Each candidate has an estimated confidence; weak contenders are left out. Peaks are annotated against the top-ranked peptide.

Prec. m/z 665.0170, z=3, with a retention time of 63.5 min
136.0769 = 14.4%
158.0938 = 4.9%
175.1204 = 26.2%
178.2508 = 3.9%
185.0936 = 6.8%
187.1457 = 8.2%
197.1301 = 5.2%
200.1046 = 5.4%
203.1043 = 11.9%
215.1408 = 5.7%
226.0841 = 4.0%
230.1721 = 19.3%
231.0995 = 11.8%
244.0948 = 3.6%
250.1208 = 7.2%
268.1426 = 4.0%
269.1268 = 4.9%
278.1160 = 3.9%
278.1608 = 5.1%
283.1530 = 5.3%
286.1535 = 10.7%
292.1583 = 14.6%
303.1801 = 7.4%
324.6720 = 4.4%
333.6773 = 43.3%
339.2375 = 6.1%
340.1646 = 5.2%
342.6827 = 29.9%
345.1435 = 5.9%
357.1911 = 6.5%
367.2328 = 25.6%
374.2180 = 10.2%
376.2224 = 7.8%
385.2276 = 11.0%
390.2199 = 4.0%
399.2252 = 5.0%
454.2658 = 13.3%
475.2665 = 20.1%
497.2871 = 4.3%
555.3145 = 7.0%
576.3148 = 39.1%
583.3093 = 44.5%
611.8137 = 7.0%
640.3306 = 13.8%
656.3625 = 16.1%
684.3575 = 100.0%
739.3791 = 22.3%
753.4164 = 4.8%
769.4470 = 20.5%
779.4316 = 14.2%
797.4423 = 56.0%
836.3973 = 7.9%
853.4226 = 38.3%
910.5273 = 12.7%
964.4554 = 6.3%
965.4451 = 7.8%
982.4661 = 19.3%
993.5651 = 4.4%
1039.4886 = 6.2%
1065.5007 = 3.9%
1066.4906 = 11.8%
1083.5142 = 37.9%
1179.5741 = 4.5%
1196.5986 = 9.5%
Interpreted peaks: 136.08 Imm-Y; 158.09 y1-NH3; 175.12 y1; 185.09 int. TT-H2O; 187.15 int. TI-CO; 197.13 int. TI-H2O; 200.10 int. AQ; 203.10 int. TT; 215.14 int. TI; 226.08 int. EN-H2O; 230.17 tag ion; 231.10 int. ET; 244.09 int. EN; 250.12 int. NY-CO; 278.12 int. NY; 283.15 b3-H2O²⁺; 286.15 y2-NH3; 292.16 b3²⁺; 303.18 y2; 333.68 b4-H2O²⁺; 339.24 a1; 342.68 b4²⁺; 345.14 int. TEN; 357.19 y3-NH3; 367.23 b1; 374.22 y3; 390.22 b5-H2O²⁺; 399.23 b5²⁺; 454.27 b2; 475.27 y4; 497.29 b7-H2O²⁺; 555.31 a3; 576.31 y5; 583.31 b3; 656.36 a4; 684.36 b4; 739.38 y6; 769.45 a5; 779.43 b5-H2O; 797.44 b5; 836.40 y7-NH3; 853.42 y7; 910.53 b6; 964.46 y8-H2O; 965.45 y8-NH3; 982.47 y8; 993.57 b7-H2O; 1065.50 y9-H2O; 1066.49 y9-NH3; 1083.51 y9; 1179.57 y10-NH3; 1196.60 y10
Top hit: [+229.1629]-HSETIITENYTTAQR [firm]
Mods: a TMT 6/10/11-plex tag on the N-terminus | Backbone bonds with an ion: 14 of 14 | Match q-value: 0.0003 | Source protein: Gamma-glutamyl phosphate reductase (proA, B8FUB6) | Observed mass: 1992.029 Da | Residues the ladder does not order: none

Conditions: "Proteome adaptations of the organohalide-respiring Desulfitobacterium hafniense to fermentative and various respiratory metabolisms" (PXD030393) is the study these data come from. Species of origin: Desulfitobacterium hafniense DCB-2. Experimental condition: strain: DCB-2; material: cells; extract: OFF-Gel peptide fraction; fraction: 05. The proteins underwent trypsin digestion. Acquisition: HCD on Orbitrap Fusion Lumos.